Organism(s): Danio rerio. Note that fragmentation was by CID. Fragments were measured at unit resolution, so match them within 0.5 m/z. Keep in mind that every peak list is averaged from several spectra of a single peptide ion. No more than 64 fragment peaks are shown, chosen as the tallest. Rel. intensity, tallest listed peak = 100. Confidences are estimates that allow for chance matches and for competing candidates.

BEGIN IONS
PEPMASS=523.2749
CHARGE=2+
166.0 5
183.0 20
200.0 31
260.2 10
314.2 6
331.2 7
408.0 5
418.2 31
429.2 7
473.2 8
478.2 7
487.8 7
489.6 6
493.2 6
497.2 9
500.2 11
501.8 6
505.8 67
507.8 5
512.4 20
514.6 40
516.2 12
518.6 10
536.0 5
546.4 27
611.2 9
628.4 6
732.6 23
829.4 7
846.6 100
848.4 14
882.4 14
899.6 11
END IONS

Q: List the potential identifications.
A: AQNWQSAIK
Confidence in the match: 0.99

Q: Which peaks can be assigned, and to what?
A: 846.6 is y7, 514.6 is p-H2O 2+, 200.0 is b2, 418.2 is y4, 546.4 is y5, 732.6 is y6, 183.0 is b2-NH3, 882.4 is b8-NH3, 899.6 is b8, 500.2 is b4, 260.2 is y2, 611.2 is b5-NH3, 487.8 is y8 2+, 829.4 is y7-NH3, 331.2 is y3, 628.4 is b5

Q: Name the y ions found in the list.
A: y2, y3, y4, y5, y6, y7 and y8.

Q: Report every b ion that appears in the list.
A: b2, b4, b5 and b8.

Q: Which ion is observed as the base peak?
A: m/z 846.6 = y7; the last 7 residues (NWQSAIK), charge 1+.

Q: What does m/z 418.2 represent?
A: m/z 418.2, ion y4, the last 4 residues (SAIK), charge 1+.